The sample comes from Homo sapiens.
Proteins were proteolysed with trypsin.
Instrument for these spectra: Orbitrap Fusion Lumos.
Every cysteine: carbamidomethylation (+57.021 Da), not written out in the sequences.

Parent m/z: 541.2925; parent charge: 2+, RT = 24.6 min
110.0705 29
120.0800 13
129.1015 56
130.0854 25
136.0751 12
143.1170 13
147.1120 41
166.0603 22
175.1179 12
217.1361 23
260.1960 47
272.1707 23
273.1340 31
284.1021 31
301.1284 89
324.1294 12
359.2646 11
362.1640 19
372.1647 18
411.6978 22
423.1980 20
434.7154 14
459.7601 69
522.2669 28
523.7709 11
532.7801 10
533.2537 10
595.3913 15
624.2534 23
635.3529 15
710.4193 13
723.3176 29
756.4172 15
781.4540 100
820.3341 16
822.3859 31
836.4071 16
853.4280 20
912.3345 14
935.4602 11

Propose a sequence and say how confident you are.
YHADHVVLK (0.99)

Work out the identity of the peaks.
110.07 = immonium H, 129.10 = y1-H2O, 130.09 = y1-NH3, 136.08 = immonium Y, 147.11 = y1, 260.20 = y2, 273.13 = a2, 301.13 = b2, 324.13 = int HAD, 359.26 = y3, 362.16 = b6 2+, 372.16 = b3, 411.70 = b7 2+, 423.20 = int ADHV, 459.76 = y8 2+, 532.78 = p-NH3 2+, 595.39 = y5, 624.25 = b5, 710.42 = y6, 723.32 = b6, 781.45 = y7, 822.39 = b7

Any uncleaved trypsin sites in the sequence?
No, none.

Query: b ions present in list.
b2, b3, b5, b6 and b7.